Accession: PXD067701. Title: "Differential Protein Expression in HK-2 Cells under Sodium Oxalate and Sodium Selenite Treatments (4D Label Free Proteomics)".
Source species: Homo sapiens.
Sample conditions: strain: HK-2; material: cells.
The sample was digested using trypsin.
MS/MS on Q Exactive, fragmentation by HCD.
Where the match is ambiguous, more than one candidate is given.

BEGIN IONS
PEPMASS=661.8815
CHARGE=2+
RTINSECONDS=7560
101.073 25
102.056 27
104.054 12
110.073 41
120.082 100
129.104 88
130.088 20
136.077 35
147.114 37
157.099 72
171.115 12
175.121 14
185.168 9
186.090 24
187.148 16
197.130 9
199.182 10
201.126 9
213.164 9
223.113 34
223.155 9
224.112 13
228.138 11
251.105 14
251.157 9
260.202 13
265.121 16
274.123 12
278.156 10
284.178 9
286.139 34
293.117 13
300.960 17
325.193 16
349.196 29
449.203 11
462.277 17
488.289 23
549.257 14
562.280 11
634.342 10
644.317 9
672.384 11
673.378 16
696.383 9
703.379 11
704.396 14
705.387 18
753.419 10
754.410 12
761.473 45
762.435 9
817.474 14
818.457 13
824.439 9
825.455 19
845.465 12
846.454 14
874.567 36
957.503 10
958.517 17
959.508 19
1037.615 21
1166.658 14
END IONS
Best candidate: GVEYLVSIIAMK, near certain, 99%
Modified residues: none | Monoisotopic mass: 1321.7316 Da | Precursor error: +12.8 ppm | Explained intensity: 37% | Bond coverage: 8 of 11 | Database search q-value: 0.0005 | Protein: Tenascin (TNC, P24821) | Protein positions: 1772-1783 | Cleavage: one end was not made by the enzyme | Residues the ladder does not order: G1-V2, V6-I8
What each peak is:
* 102.056 = imm E
* 104.054 = imm M
* 129.104 = a2
* 130.088 = y1-17
* 136.077 = imm Y
* 147.114 = y1
* 157.099 = b2
* 278.156 = y2
* 286.139 = b3
* 349.196 = y3
* 449.203 = b4
* 462.277 = y4
* 761.473 = y7
* 1037.615 = y9
* 1166.658 = y10